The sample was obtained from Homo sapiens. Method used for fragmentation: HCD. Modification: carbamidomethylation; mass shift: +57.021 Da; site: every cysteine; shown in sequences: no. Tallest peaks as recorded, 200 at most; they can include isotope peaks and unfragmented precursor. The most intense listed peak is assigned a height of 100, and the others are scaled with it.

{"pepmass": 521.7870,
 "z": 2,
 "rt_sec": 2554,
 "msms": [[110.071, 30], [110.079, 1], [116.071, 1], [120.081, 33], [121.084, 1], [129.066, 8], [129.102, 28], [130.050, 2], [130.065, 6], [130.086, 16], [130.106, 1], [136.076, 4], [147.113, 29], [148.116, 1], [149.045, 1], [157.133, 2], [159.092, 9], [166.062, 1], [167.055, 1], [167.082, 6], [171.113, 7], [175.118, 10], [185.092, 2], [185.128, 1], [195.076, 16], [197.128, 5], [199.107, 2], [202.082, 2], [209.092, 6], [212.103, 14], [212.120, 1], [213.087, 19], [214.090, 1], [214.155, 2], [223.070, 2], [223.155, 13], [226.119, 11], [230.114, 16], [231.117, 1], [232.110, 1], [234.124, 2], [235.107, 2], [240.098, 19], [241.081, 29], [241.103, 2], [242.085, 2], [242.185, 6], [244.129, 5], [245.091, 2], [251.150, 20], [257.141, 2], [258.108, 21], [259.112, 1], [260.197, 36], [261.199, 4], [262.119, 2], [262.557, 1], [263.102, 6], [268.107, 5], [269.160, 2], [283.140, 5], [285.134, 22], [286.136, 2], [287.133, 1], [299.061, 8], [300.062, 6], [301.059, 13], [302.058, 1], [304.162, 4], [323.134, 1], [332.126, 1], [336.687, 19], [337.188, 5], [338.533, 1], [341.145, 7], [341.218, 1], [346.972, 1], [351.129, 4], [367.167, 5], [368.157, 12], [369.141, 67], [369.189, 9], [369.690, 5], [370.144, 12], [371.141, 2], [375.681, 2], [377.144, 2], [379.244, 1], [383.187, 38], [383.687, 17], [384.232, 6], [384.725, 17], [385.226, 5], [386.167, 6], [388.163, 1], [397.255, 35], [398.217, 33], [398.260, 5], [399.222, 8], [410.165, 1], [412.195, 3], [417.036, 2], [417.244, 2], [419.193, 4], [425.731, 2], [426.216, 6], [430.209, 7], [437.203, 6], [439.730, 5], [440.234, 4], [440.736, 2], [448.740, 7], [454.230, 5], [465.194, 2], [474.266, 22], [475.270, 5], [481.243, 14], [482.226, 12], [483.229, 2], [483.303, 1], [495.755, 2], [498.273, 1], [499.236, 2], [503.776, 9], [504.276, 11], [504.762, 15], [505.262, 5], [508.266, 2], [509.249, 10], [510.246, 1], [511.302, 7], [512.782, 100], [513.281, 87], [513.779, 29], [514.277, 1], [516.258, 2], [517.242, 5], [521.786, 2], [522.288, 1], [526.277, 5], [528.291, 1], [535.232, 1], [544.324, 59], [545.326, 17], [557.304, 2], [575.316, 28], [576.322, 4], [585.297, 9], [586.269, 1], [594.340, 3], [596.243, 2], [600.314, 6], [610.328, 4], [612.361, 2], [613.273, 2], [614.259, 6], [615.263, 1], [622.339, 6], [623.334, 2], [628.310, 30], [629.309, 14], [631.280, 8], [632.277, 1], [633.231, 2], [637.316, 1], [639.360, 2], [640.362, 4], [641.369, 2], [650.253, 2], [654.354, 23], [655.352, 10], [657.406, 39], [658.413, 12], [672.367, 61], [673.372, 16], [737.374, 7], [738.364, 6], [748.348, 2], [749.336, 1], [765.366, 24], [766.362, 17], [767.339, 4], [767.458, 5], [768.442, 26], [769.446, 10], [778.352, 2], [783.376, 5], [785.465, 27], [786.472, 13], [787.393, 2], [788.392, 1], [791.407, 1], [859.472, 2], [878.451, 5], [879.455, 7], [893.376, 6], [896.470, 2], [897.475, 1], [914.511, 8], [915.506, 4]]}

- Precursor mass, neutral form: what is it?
  Evaluating 2 × (m/z − 1.00728) gives 1041.559 Da.

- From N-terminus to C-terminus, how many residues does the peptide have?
  A total of 8 residues.

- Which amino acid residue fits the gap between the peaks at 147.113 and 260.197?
  The gap amounts to 113.084; the matching residue is leucine or isoleucine (L/I) at residue mass 113.084.

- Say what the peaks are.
  y1 +K 147.113 | y2 +I 260.197 | y3 +H 397.255 | y4 +F 544.324 | y5 +L 657.406 | y6 +Q 785.465 | y7 +E 914.511 | b2 +QE 258.108 | b3 +Q 386.167 | b6 +LFH 783.376 | b7 +I 896.470 | b7^2 448.740 | y1-H2O 129.102 | y1-NH3 130.086 | y2-H2O 242.185 | y3-H2O 379.244 | y6-NH3 768.442 | y6-NH3^2 384.725 | b2-H2O 240.098 | b2-NH3 241.081 | b3-H2O 368.157 | b3-NH3 369.141 | b4-H2O 481.243 | b4-NH3 482.226 | b5-H2O 628.310 | b6-H2O 765.366 | b6-H2O^2 383.187 | b7-H2O 878.451 | b7-H2O^2 439.730 | a2 230.114 | precursor-H2O^2 512.782 | precursor^2 521.786 | int(HI-CO) 223.155 | int(HI) 251.150 | int(FH-CO) 257.141 | int(FH) 285.134 | int(LFH) 398.217 | int(LFHI) 511.302 | int(QLFH) 526.277 | imm H 110.071 | imm F 120.081 | imm F+i 121.084 | y1+i 148.116 | a2+i 231.117 | b2-H2O+i 241.103 | b2-NH3+i 242.085 | b2+i 259.112 | y2+i 261.199 | int(FH)+i 286.136 | b3-NH3+i 370.144 | b6-H2O^2+i 383.687 | y6-NH3^2+i 385.226 | y3+i 398.260 | int(LFH)+i 399.222 | b7-H2O^2+i 440.234 | b7-H2O^2+2i 440.736 | b4-NH3+i 483.229 | precursor-H2O^2+i 513.281 | precursor-H2O^2+2i 513.779 | precursor-H2O^2+3i 514.277 | precursor^2+i 522.288 | y4+i 545.326 | b5-H2O+i 629.309 | y5+i 658.413 | y6-NH3+i 769.446 | y6+i 786.472 | b7+i 897.475

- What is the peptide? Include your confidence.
  QEQLFHIK
Certainty: very high
Could also be: -

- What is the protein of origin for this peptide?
  Protein associated with UVRAG as autophagy enhancer (RUBCNL, Q9H714), residues 526 to 533.